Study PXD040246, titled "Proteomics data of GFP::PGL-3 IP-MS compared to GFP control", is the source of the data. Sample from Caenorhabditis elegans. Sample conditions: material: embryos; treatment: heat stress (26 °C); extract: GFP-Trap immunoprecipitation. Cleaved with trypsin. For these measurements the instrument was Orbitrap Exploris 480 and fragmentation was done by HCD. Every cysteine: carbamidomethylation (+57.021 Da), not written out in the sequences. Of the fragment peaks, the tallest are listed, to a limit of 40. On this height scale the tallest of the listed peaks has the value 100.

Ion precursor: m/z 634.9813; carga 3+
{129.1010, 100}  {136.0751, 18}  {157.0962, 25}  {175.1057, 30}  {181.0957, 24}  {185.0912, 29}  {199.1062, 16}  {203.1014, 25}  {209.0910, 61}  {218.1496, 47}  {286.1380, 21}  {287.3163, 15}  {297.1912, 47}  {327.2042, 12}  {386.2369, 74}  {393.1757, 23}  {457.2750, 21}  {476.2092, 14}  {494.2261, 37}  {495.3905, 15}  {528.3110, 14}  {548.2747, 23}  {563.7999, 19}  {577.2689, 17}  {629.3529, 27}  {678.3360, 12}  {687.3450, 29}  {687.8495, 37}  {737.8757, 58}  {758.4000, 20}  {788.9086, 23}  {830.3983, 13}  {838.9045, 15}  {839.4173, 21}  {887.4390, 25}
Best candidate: EPTTTTEQKEETAAPAKA
Probability correct: 99%
Precursor error: +0.1 ppm | Protein match: CSD domain-containing protein (cey-4, G5EDV3) | Residues: 277-294 | Protein's organism: Caenorhabditis elegans | Precursor neutral mass: 1901.922 Da | Residues whose order the peaks leave open: E1-P2, T6-K9, P15-A16, K17-A18
Peak identities: {"175.11": "internal-TT-CO", "185.09": "internal-TT-H2O", "199.11": "a2", "203.10": "internal-TT", "209.09": "b2-H2O", "218.15": "y2", "297.19": "internal-PAK", "386.24": "y4", "457.28": "y5", "528.31": "y6", "629.35": "y7", "678.34": "y13-H2O 2+", "687.35": "y13 2+", "687.85": "y13 2+ iso1", "737.88": "y14 2+", "758.40": "y8", "830.40": "y16-NH3 2+", "838.90": "y16 2+", "887.44": "y9"}